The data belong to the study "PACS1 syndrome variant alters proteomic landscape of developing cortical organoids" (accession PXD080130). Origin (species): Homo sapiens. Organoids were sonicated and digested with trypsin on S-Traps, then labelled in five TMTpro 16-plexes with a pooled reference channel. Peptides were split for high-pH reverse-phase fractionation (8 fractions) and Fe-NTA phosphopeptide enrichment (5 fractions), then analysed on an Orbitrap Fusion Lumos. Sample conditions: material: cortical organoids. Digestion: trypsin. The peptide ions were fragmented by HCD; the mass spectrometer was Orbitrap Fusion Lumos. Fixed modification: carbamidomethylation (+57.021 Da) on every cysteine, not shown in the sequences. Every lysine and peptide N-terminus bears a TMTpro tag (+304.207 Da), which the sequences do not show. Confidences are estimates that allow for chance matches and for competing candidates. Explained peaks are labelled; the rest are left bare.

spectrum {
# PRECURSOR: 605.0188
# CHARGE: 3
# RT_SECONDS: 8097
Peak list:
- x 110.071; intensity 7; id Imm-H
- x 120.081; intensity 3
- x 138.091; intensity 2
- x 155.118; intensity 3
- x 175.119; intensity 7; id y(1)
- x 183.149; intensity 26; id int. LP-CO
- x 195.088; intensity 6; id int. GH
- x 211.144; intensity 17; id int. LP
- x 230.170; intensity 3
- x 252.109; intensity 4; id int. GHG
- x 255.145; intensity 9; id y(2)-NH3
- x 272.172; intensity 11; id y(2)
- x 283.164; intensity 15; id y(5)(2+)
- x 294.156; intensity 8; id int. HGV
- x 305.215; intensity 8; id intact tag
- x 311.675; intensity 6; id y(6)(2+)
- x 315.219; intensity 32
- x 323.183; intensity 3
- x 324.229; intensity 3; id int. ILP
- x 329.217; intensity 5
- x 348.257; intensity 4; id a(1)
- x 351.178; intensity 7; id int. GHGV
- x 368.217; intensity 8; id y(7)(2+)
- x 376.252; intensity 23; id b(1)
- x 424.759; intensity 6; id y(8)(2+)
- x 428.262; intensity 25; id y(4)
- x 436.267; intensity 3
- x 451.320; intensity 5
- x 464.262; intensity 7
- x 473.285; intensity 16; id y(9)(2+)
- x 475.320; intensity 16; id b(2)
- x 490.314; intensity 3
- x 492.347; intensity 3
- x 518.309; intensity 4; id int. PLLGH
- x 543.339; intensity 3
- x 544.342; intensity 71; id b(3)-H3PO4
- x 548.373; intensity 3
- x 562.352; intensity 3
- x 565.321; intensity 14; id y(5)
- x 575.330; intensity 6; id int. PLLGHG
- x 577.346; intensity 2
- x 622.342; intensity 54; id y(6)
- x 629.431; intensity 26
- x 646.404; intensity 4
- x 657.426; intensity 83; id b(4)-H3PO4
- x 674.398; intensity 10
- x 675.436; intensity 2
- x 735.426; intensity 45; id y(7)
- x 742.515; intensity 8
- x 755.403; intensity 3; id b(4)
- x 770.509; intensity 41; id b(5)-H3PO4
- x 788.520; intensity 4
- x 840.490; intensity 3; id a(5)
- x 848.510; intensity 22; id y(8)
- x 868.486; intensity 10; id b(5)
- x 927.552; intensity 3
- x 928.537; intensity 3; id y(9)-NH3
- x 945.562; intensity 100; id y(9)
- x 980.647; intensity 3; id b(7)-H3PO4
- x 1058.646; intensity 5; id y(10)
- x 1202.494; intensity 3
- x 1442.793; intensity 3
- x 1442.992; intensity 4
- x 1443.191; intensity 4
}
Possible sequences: {"AVS[Phospho]ILPLLGHGVPR": "firm"}
Modified residues: phosphorylation on S3
Calculated mass: 1812.0347 Da
Intensity explained: 82%
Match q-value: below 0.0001
From protein: WW domain-binding protein 11 (WBP11, Q9Y2W2)
Species: Homo sapiens
Observed mass: 1812.035 Da